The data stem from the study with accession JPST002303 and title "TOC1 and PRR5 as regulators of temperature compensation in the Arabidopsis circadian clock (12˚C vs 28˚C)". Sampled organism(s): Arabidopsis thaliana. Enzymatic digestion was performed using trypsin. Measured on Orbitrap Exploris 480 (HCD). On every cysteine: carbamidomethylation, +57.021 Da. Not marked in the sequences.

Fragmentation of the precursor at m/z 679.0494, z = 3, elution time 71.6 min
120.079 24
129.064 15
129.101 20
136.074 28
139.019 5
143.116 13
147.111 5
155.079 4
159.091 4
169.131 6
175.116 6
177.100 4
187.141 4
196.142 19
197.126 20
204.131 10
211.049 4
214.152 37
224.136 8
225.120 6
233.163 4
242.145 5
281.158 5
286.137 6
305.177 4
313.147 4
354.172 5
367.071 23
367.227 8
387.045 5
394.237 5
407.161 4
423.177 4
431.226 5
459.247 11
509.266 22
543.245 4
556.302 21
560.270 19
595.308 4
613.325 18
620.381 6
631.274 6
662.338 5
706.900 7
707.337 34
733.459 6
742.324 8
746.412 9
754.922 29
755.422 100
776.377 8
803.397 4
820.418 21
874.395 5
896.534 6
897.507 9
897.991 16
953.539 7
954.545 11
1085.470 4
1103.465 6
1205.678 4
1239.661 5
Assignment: QIGIDPPRGVLLYGPPGTGK
Match confidence: 0.90
Modified residues: none; Elemental formula: C93H151N25O26; Intensity explained: 37%
Explained peaks: 129.101 y1-H2O, 136.074 imm. Y, 147.111 y1, 204.131 y2, 214.152 a2, 224.136 b2-H2O, 225.120 b2-NH3, 242.145 b2, 281.158 b3-H2O, 286.137 internal-GID, 305.177 y3, 313.147 internal-PGTG, 394.237 b4-H2O, 431.226 internal-LYGP, 459.247 y5, 509.266 b5-H2O, 556.302 y6, 595.308 y7-H2O, 613.325 y7, 620.381 internal-PPRGVL, 746.412 y15-NH3++, 754.922 y15++, 776.377 y8